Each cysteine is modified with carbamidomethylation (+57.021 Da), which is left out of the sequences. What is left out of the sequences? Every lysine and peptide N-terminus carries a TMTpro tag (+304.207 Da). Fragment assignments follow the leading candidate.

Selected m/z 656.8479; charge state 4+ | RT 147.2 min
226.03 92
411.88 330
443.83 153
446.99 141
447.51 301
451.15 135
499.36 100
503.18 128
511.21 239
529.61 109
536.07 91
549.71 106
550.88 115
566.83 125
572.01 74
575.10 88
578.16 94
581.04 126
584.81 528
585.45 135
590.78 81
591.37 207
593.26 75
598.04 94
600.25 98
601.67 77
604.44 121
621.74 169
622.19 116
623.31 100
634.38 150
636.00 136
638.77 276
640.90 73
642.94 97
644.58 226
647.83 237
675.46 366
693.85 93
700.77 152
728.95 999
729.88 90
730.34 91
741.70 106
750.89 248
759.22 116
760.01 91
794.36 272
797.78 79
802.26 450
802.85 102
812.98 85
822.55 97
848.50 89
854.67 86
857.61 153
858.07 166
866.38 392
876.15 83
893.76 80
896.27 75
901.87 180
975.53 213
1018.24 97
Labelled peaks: y14++ at 728.95; b8++ at 584.81; y15++ at 802.26; y16++ at 866.38; b4 at 675.46; b5++ at 411.88; b6++ at 447.51; y18++ at 975.53; y17++ at 901.87; b3 at 604.44; b5 at 822.55
Suggested sequence: EVAAFAQFGS(-18.01)DLDAATQQLLSR
Est. probability: 0.15
Next best: EVAAFAQFGSD(-18.01)LDAATQQLLSR (prob. 0.05); EVAAFAQFGSDLD(-18.01)AATQQLLSR (prob. 0.05); EVAAFAQFGSDLDAATQQLLS(-18.01)R (prob. 0.05)

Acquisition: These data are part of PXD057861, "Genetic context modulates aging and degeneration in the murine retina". The sample comes from Mus musculus. Sample conditions: material: retina; mixed conditions: nine mouse strains at 4, 12 and 18 months, both sexes, plus pooled carrier channel. Proteins were cut into peptides with trypsin. Fragmentation: CID; instrument: Orbitrap Eclipse. MS2 resolution: low (0.5 m/z tolerance).